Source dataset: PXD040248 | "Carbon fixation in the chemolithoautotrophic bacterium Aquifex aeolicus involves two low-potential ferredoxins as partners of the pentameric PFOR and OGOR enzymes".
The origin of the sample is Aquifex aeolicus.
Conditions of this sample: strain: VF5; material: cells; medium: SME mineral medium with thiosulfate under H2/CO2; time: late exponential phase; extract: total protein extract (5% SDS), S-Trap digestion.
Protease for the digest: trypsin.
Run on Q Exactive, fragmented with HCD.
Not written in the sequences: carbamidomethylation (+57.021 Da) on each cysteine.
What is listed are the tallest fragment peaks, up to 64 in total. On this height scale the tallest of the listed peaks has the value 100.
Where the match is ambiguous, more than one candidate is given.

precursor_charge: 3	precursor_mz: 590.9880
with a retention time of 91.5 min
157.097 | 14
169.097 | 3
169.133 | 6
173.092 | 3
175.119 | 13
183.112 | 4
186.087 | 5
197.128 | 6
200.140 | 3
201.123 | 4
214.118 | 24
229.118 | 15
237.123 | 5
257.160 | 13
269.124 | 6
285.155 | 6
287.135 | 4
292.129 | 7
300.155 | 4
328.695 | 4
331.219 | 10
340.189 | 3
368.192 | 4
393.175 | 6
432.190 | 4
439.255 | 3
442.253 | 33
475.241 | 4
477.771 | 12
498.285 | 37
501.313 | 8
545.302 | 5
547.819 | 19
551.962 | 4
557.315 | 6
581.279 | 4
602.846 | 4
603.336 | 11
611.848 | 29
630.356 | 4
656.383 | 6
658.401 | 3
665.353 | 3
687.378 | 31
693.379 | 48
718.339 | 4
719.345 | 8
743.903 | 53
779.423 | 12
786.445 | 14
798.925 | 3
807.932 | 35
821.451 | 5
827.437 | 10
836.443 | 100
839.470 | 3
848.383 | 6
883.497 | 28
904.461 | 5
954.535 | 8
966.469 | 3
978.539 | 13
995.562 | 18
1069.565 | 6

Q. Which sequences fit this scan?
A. VGGATYQVPIEVPERR, confident

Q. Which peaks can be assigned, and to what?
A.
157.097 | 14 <b2>
169.097 | 3 <n/a>
169.133 | 6 <internal-VP-CO>
173.092 | 3 <internal-AT>
175.119 | 13 <y1>
183.112 | 4 <n/a>
186.087 | 5 <internal-GGA>
197.128 | 6 <internal-VP>
200.140 | 3 <n/a>
201.123 | 4 <internal-EV-CO>
214.118 | 24 <b3>
229.118 | 15 <internal-EV>
237.123 | 5 <n/a>
257.160 | 13 <a4>
269.124 | 6 <n/a>
285.155 | 6 <b4>
287.135 | 4 <internal-GGAT>
292.129 | 7 <internal-YQ>
300.155 | 4 <n/a>
328.695 | 4 <y5(2+)>
331.219 | 10 <y2>
340.189 | 3 <internal-PIE>
368.192 | 4 <b5-H2O>
393.175 | 6 <internal-TYQ>
432.190 | 4 <n/a>
439.255 | 3 <internal-VPIE>
442.253 | 33 <y3-H2O>
475.241 | 4 <n/a>
477.771 | 12 <n/a>
498.285 | 37 <y8(2+)>
501.313 | 8 <n/a>
545.302 | 5 <n/a>
547.819 | 19 <y9(2+)>
551.962 | 4 <n/a>
557.315 | 6 <y4>
581.279 | 4 <n/a>
602.846 | 4 <y10-H2O(2+)>
603.336 | 11 <y10-NH3(2+)>
611.848 | 29 <y10(2+)>
630.356 | 4 <n/a>
656.383 | 6 <y5>
658.401 | 3 <n/a>
665.353 | 3 <internal-PIEVPE>
687.378 | 31 <n/a>
693.379 | 48 <y11(2+)>
718.339 | 4 <n/a>
719.345 | 8 <n/a>
743.903 | 53 <y12(2+)>
779.423 | 12 <y13(2+)>
786.445 | 14 <n/a>
798.925 | 3 <b15(2+)>
807.932 | 35 <y14(2+)>
821.451 | 5 <n/a>
827.437 | 10 <y15-H2O(2+)>
836.443 | 100 <y15(2+)>
839.470 | 3 <n/a>
848.383 | 6 <n/a>
883.497 | 28 <n/a>
904.461 | 5 <n/a>
954.535 | 8 <n/a>
966.469 | 3 <n/a>
978.539 | 13 <y8-NH3>
995.562 | 18 <y8>
1069.565 | 6 <n/a>

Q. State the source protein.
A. Small ribosomal subunit protein uS7A (rpsG1, O67690), residues 80 to 95; number of other genes with the same peptide: 1.

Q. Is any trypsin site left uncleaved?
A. It contains 1, located after R15.